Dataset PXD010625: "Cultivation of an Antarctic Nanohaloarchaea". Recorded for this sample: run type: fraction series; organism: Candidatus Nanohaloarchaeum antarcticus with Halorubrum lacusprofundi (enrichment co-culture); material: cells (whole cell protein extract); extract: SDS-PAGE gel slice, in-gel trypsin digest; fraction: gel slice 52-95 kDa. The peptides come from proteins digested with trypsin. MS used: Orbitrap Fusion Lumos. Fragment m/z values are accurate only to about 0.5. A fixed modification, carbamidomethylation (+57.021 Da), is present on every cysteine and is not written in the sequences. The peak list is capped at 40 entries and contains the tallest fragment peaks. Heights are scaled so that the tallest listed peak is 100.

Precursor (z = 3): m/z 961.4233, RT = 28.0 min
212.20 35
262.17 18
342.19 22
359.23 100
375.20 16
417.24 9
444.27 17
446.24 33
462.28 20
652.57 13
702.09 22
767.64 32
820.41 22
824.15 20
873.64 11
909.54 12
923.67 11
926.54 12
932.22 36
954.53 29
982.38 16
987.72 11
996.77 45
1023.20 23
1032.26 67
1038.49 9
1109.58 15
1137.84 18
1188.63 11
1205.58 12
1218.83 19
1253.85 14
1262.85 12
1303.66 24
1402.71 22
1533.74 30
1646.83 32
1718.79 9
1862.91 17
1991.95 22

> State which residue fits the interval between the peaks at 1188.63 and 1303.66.
Delta = 115.03; match: aspartate (D) (residue mass 115.03).

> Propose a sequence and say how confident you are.
VSSAGQTEGHPHDVMITDEAPNYSPNE
Estimated confidence: 0.99
Also possible: none in contention

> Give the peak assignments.
262.17 [y2], 342.19 [y3-NH3], 359.23 [y3], 446.24 [y4], 652.57 [b13++], 702.09 [b14++], 767.64 [b15++], 820.41 [y7], 824.15 [b16++], 926.54 [a10], 932.22 [b18++], 954.53 [b10], 987.72 [b19-H2O++], 996.77 [b19++], 1023.20 [b20-H2O++], 1032.26 [b20++], 1137.84 [b22++], 1188.63 [b12], 1253.85 [b24-H2O++], 1262.85 [b24++], 1303.66 [b13], 1402.71 [b14], 1533.74 [b15], 1646.83 [b16], 1862.91 [b18], 1991.95 [b19]

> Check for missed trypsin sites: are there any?
Zero missed sites.

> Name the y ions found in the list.
y2, y3, y4 and y7.

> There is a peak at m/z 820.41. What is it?
The peak at m/z 820.41 belongs to y7, i.e. the last 7 residues (PNYSPNE), charge 1+.

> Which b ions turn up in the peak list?
b10, b12, b13, b14, b15, b16, b18, b19, b20, b22 and b24.